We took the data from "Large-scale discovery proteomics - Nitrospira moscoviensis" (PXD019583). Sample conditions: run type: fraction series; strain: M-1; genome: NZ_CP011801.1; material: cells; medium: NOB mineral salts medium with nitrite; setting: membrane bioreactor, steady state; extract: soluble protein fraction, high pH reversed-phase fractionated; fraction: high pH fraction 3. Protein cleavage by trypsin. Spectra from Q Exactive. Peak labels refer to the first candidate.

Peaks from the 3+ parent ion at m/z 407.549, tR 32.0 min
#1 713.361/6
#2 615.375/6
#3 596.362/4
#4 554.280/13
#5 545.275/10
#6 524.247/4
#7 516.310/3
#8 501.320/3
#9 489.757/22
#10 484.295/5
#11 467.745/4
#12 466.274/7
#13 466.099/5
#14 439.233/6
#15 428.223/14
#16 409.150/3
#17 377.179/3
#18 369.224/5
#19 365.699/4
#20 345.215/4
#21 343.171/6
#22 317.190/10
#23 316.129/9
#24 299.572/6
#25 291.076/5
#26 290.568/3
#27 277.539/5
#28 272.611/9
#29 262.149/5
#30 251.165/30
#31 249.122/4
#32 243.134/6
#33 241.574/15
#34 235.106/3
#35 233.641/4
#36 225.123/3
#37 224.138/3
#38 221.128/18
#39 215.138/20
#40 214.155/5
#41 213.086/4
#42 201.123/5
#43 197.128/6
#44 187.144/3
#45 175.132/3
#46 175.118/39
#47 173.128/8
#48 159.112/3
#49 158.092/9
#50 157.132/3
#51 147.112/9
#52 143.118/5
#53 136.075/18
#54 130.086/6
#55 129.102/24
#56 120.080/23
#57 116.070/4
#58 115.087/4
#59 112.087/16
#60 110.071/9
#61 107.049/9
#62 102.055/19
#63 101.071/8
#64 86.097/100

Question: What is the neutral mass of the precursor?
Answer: 1219.625 Da, found by subtracting 1.00728 from the m/z and multiplying the difference by 3.

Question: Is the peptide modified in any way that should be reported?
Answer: Negative.

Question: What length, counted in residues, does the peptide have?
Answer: Length: 10 residues.

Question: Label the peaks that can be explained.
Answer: 86.097 imm L/I | 175.118 y1 | 251.165 y4++ | 120.080 imm F | 489.757 y8++ | 215.138 a2 | 102.055 imm E | 221.128 internal TF-CO | 112.087 imm R-NH3 | 554.280 y9++ | 545.275 y9-H2O++ | 158.092 y1-NH3 | 439.233 y7++ | 243.134 b2 | 713.361 y6-NH3 | 484.295 y4-NH3 | 249.122 internal TF | 365.699 y6++ | 501.320 y4 | 225.123 b2-H2O

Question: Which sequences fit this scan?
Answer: LETFNDGLRR
Certainty: 0.99
Lower-ranked matches: none in contention

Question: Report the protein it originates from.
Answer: Serine/threonine-protein kinase RsbT (rsbT, A0A0K2GEQ4), residues 63 to 72.